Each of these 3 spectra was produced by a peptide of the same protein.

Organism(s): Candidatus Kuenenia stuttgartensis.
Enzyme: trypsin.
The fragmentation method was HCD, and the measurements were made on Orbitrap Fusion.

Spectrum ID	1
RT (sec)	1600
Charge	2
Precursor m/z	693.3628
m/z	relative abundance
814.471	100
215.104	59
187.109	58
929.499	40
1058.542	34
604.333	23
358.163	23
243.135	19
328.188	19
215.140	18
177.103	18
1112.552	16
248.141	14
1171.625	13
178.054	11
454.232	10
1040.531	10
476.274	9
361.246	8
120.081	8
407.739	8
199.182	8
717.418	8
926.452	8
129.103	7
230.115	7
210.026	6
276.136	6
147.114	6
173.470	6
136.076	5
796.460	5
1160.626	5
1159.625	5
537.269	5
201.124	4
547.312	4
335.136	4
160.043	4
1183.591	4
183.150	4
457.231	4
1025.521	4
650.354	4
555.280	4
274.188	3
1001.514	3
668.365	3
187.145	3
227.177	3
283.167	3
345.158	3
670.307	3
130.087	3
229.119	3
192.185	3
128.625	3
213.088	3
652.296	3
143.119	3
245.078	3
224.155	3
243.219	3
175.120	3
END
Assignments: 147.114 -> y1 +K; 361.246 -> y3 +TI; 476.274 -> y4 +D; 547.312 -> y5 +A; 604.333 -> y6 +G; 717.418 -> y7 +L; 814.471 -> y8 +P; 407.739 -> y8(2+); 929.499 -> y9 +D; 1058.542 -> y10 +E; 1171.625 -> y11 +I; 215.104 -> b2 +DV; 328.188 -> b3 +I; 457.231 -> b4 +E; 129.103 -> y1-18; 130.087 -> y1-17; 796.460 -> y8-18; 1040.531 -> y10-18; 187.109 -> a2; 187.145 -> internal TI-28; 213.088 -> internal DP; 215.140 -> internal TI; 243.135 -> internal IE; 245.078 -> internal ED; 358.163 -> internal IED; 454.232 -> internal PLGAD; 555.280 -> internal PLGADT
Best hit: DVIEDPLGADTIK
Confidence: confident, 99%

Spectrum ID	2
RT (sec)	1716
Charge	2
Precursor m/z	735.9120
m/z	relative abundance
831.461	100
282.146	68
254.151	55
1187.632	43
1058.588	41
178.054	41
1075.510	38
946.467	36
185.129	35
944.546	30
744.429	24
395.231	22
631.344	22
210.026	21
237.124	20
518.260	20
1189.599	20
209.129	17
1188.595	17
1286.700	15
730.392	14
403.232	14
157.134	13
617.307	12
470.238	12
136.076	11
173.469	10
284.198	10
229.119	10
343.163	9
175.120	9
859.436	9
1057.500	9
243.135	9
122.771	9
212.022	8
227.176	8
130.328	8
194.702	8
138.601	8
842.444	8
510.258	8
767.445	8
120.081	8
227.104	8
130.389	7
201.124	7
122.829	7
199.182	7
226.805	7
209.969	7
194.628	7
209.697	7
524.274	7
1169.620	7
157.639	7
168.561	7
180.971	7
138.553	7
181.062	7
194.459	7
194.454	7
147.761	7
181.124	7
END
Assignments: 175.120 -> y1 +R; 403.232 -> y3 +VE; 518.260 -> y4 +D; 631.344 -> y5 +I; 744.429 -> y6 +L; 831.461 -> y7 +S; 944.546 -> y8 +L; 1058.588 -> y9 +N; 1187.632 -> y10 +E; 1286.700 -> y11 +V; 185.129 -> b2 +LA; 284.198 -> b3 +V; 1169.620 -> y10-18; 395.231 -> b4-18; 510.258 -> b5-17; 157.134 -> a2; 343.163 -> internal VEN
Best hit: LAVENLSLIDVER
Confidence: confident, 99%

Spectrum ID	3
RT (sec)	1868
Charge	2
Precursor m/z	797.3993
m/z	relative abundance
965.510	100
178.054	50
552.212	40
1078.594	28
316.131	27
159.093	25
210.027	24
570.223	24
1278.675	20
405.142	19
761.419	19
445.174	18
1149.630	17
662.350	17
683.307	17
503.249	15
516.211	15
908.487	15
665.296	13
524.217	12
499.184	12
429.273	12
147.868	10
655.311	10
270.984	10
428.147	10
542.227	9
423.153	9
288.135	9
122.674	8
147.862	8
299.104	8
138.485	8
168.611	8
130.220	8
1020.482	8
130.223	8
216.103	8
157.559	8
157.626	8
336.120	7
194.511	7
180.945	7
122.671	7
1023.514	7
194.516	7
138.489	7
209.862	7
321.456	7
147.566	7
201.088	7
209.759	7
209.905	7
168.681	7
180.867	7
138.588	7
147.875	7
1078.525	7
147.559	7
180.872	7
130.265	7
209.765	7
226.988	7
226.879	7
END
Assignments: 662.350 -> y6; 761.419 -> y7 +V; 908.487 -> y8 +F; 965.510 -> y9 +G; 1078.594 -> y10 +I; 1149.630 -> y11 +A; 1278.675 -> y12 +E; 316.131 -> b2 +WE; 445.174 -> b3 +E; 516.211 -> b4 +A; 288.135 -> a2; 159.093 -> immonium W
Best hit: WEEAIGFVSETLGR
Confidence: confident, 99%

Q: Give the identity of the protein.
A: Putative molybdopterin oxidoreductase, molybdopterin-containing subunit (KsCSTR_45640, Q1PWG5, Kuenenia stuttgartiensis).

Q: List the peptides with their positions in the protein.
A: WEEAIGFVSETLGR (293-306), LAVENLSLIDVER (472-484), DVIEDPLGADTIK (513-525).

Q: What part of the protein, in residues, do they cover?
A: 40 of the 890 residues, or 4%.